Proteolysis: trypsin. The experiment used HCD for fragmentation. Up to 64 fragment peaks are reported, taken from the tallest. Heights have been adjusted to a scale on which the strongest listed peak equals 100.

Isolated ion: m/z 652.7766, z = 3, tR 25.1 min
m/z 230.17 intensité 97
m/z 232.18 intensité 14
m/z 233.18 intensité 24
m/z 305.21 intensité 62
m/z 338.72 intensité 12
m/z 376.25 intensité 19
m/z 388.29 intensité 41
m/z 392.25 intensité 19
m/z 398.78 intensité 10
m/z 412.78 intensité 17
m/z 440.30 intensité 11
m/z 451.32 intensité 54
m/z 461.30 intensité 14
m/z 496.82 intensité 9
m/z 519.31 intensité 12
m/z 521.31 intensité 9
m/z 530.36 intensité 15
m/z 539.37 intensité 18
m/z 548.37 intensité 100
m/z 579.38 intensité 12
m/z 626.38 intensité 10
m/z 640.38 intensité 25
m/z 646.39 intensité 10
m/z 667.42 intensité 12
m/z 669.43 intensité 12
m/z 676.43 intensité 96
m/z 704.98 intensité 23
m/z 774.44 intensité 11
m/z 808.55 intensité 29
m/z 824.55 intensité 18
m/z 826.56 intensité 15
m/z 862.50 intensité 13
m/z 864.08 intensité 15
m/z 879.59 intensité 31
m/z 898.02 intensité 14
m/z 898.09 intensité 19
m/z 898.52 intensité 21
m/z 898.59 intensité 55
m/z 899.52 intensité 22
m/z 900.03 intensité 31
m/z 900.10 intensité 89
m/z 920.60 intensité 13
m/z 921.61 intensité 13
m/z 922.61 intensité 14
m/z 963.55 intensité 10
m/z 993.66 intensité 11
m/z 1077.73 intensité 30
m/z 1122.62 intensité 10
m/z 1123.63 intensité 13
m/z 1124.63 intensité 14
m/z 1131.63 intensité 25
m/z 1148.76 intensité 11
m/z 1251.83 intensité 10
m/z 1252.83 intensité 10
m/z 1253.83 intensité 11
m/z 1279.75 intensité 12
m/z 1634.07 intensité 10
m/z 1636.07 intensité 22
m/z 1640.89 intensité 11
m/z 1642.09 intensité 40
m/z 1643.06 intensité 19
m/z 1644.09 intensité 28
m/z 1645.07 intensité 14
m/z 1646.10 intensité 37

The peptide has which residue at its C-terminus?
The residue is lysine (K).

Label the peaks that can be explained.
548.37	y2
305.21	whole tag
451.32	y1
879.59	b3
1077.73	y4
808.55	b2
704.98	b5++
376.25	b1
539.37	y4++
530.36	y2-H2O
1148.76	y5
440.30	b3++

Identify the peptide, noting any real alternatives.
(tmtpro)-AK(tmtpro)APK(tmtpro)PK(tmtpro)
Certainty: 0.99
Likely co-fragmented peptide: (tmtpro)-SK(tmtpro)PATGEPQK(tmtpro) (3+), giving y2 579.38, y3 676.43, b2 824.55, y5 862.50, y6 963.55, y8 1131.63, b7 1279.75